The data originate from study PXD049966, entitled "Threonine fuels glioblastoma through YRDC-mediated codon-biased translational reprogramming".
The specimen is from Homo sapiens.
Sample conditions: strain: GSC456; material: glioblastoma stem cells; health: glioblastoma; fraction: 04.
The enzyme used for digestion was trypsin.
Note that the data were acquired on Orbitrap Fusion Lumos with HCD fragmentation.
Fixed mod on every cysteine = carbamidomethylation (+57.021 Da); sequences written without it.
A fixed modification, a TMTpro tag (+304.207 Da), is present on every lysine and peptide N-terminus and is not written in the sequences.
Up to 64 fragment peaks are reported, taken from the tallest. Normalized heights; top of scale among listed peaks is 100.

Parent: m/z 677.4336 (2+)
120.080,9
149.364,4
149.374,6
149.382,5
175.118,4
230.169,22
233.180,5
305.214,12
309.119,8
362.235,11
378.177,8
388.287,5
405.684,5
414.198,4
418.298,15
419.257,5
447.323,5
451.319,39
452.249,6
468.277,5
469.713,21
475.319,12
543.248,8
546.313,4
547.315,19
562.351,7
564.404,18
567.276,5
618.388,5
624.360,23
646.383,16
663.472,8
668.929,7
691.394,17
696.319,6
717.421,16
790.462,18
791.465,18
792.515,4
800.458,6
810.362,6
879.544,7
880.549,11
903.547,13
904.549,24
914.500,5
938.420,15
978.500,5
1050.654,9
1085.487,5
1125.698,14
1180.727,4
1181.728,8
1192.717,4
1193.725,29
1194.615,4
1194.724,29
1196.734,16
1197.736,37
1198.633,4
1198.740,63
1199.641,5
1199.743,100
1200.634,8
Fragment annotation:
451.319 y1 +K
564.404 y2 +L
663.472 y3 +V
792.515 y4 +E
879.544 y5 +S
362.235 b1 +G
475.319 b2 +I
562.351 b3 +S
691.394 b4 +E
790.462 b5 +V
903.547 b6 +L
447.323 a2
305.214 cleaved tag
791.465 b5 isotope
Top hit: GISEVLK
How sure: high
PTMs: only the fixed ones; Elemental formula: C49[13C]14H110N10[15N]4O17; Calculated mass: 1352.8524 Da; Mass error: +0.1 ppm; Cleavages seen: 6 of 6; Protein: DNA ligase 1 (LIG1, P18858); Residues: 550-556; Protein's organism: Homo sapiens; Order not fixed by the main ion series: none